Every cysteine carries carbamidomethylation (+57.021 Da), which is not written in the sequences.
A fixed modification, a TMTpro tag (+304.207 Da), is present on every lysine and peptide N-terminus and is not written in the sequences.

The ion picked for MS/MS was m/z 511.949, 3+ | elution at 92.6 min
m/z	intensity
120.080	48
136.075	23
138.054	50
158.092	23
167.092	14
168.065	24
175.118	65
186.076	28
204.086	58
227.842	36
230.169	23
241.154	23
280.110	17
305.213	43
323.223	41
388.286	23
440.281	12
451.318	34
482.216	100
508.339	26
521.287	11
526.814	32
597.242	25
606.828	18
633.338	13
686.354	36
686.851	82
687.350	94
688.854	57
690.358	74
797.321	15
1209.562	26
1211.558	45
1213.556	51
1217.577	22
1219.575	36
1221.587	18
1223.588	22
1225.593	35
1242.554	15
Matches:
  KAEDCFR (confident, 99%)
Mods: only the fixed ones; Calculated monoisotopic mass: 1532.8266 Da; Intensity explained: 26%; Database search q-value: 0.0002; Order not shown by the fragments: A2-E3
Peak annotations:
- y1, 175.118
- y3, 482.216
- y4, 597.242
- y6, 797.321
- b4^2, 526.814
- b5^2, 606.828
- y1-17, 158.092
- Imm-F, 120.080
- cleaved tag, 305.213

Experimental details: organism=Homo sapiens. Recorded for this sample: method: TMTpro 18-plex, Orbitrap HCD MS2. Peptides were generated by digestion with trypsin. Tandem mass spectra were obtained by HCD.